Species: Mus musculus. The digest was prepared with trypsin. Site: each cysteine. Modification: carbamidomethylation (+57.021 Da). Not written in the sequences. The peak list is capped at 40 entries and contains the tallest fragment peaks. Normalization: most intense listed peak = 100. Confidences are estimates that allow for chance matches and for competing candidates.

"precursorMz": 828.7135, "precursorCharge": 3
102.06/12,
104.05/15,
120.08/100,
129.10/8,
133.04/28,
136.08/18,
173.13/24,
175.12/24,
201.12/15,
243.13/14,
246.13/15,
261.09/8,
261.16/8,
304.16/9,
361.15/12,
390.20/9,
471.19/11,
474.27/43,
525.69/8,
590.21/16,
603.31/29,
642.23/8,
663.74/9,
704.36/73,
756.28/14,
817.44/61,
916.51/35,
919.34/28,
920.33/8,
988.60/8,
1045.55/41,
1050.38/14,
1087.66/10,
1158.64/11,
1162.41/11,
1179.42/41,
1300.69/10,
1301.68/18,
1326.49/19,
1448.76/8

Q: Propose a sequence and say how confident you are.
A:
1. NPEGDENYMEFLEVLTEGLER | 98%

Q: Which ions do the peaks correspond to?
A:
y1	175.12
y2	304.16
y4	474.27
y5	603.31
y6	704.36
y7	817.44
y8	916.51
y9	1045.55
y10	1158.64
b6	642.23
b7	756.28
b8	919.34
b9	1050.38
b10	1179.42
b11	1326.49
b10-NH3	1162.41
internal LE	243.13
internal ME	261.09
internal FL	261.16
internal EFL	390.20
E immonium	102.06
M immonium	104.05
F immonium	120.08
Y immonium	136.08